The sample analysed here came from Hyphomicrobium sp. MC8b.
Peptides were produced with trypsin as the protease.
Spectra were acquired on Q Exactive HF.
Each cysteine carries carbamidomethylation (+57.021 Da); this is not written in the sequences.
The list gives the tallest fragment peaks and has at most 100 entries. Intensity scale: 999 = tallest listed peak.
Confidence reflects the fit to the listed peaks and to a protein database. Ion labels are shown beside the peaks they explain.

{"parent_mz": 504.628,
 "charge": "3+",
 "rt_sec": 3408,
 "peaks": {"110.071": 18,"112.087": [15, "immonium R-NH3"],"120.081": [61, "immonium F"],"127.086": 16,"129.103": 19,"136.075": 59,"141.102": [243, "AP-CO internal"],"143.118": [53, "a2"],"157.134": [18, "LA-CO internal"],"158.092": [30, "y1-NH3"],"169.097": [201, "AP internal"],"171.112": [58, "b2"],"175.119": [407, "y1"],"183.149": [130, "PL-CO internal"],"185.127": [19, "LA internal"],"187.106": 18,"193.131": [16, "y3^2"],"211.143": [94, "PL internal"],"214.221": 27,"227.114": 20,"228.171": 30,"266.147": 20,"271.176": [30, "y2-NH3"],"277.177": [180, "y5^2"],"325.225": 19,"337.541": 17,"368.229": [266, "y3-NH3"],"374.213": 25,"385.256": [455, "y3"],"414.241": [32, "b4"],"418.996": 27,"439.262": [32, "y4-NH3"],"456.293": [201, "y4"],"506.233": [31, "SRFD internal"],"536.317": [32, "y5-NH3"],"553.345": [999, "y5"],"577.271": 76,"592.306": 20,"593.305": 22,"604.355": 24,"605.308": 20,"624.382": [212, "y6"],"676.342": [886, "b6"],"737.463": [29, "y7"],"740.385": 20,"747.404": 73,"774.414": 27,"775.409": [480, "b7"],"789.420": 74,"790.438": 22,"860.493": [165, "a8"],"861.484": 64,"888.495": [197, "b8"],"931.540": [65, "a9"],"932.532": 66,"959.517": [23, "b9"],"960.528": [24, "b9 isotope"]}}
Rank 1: VASRFDVLAPAPLR
Posterior probability: 0.99
Other possibilities: none
PTMs: none
Elemental formula: C69H114N20O18
Calculated mass: 1510.8620 Da
Bonds covered: 9 of 13
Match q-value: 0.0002
Protein match: phosphoenolpyruvate--protein phosphotransferase (SAMN04488557_3643, A0A1I7NUA9)
Neutral mass: 1510.862 Da
Order taken from the database: V1-A2, S3-R4, F5-D6, P12-L13